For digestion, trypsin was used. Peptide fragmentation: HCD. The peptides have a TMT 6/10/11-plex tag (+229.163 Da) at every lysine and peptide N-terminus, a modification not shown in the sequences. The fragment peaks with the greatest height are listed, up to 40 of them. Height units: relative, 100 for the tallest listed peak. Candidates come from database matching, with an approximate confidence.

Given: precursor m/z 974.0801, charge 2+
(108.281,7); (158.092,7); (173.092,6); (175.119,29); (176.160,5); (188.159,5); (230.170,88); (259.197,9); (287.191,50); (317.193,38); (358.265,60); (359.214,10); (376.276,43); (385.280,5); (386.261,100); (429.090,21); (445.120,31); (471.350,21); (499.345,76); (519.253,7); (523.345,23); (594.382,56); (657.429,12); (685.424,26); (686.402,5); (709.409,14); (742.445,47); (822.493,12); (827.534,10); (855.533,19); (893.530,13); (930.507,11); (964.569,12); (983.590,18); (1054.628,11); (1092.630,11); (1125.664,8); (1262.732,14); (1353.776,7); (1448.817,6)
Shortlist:
* GVIWGIQAALDAFK [99%]
PTMs: only the fixed ones; Formula: C87[13C]8H149N19[15N]2O22; Monoisotopic mass: 1946.1395 Da; Error: +3.1 ppm; Share of listed intensity explained: 80%; Cleavages seen: 13 of 13; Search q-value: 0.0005; Observed mass: 1946.146 Da; Order taken from the database: none
Peak assignments: 230.170 [tag ion]; 259.197 [a1]; 287.191 [b1]; 358.265 [a2]; 376.276 [y1]; 386.261 [b2]; 471.350 [a3]; 499.345 [b3]; 523.345 [y2]; 594.382 [y3]; 657.429 [a4]; 685.424 [b4]; 709.409 [y4]; 742.445 [b5]; 822.493 [y5]; 827.534 [a6]; 855.533 [b6]; 893.530 [y6]; 964.569 [y7]; 983.590 [b7]; 1054.628 [b8]; 1092.630 [y8]; 1125.664 [b9]; 1262.732 [y10]; 1353.776 [b11]; 1448.817 [y11]